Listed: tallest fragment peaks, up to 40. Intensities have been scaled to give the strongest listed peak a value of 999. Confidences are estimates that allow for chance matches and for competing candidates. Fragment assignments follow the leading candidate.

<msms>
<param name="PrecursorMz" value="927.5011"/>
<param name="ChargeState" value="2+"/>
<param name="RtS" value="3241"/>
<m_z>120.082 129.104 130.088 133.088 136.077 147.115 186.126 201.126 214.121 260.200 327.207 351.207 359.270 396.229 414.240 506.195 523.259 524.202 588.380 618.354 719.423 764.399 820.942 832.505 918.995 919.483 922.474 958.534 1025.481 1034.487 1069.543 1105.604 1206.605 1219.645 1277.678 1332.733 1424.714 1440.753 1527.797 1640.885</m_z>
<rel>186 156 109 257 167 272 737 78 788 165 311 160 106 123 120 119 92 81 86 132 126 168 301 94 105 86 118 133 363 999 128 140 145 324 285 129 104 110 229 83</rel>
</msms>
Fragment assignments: 147.115 (y1 +K), 260.200 (y2 +I), 588.380 (y5 +SQL), 719.423 (y6 +M), 832.505 (y7 +I), 1440.753 (y12), 1527.797 (y13 +S), 764.399 (y13(2+)), 1640.885 (y14 +L), 820.942 (y14(2+)), 214.121 (b2 +NV), 327.207 (b3 +L), 414.240 (b4 +S), 129.104 (y1-H2O), 130.088 (y1-NH3), 396.229 (b4-H2O), 186.126 (a2), 201.126 (int. LS), 136.077 (Imm-Y)
ID: NVLSYSDDKIMSQLIK, very high, 99%
Modifications: none | Mass error: +14.7 ppm | Bond coverage: 8 of 15 | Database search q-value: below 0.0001 | Order taken from the database: N1-V2, Y5-K9, S12-L14
Likely co-fragmented peptide: TDGSYINFDENAAVIVK, charge 2, m/z 928.47; its peaks: 359.270 (y3), 524.202 (b5), 958.534 (y9), 1105.604 (y10), 1219.645 (y11), 1332.733 (y12)

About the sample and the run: Protein digestion was performed with trypsin. Fragmentation: HCD; instrument: Q Exactive HF-X.